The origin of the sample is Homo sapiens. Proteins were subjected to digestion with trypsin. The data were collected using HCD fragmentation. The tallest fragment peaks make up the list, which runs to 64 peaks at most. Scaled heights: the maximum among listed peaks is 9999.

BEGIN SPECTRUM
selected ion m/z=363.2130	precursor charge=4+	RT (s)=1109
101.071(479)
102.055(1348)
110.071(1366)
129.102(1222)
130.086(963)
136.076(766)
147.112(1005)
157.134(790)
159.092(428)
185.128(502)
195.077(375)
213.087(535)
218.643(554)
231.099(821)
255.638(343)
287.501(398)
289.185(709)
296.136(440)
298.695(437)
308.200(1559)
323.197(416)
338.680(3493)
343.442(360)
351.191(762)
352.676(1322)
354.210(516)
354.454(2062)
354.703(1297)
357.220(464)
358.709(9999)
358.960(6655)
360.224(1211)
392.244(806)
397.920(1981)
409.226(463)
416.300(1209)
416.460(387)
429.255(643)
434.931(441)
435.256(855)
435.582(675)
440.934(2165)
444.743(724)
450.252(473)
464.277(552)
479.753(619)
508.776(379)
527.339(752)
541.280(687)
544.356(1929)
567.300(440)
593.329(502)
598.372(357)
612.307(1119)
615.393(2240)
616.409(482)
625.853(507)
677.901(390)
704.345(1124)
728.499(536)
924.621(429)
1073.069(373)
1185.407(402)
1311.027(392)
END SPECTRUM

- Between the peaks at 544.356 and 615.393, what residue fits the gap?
  The gap equals 71.037 and corresponds to alanine (A), which has a residue mass of 71.037.

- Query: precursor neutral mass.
  First m/z − 1.00728, then × 4: 1448.823 Da.

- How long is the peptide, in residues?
  Peptide length = 12 residues.

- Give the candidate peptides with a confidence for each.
  EEIRGHLAQLRK
How sure: secure

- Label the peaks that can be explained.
  y1+ at 147.112, y3+ at 416.300, y4+ at 544.356, y5+ at 615.393, y5++ at 308.200, y7+++ at 289.185, y9+++ at 360.224, y10+++ at 397.920, y11+++ at 440.934, y1-H2O+ at 129.102, y1-NH3+ at 130.086, y5-NH3+ at 598.372, b4-H2O++ at 255.638, b6-H2O+ at 704.345, b6-H2O++ at 352.676, b8-H2O++ at 444.743, a1+ at 102.055, a2+ at 231.099, precursor-H2O++++ at 358.709, precursor-NH3++++ at 358.960, int LA-CO at 157.134, int LA at 185.128, int RGH at 351.191, imm(Q) at 101.071, imm(H) at 110.071

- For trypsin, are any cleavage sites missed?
  2 missed, following R4 and R11.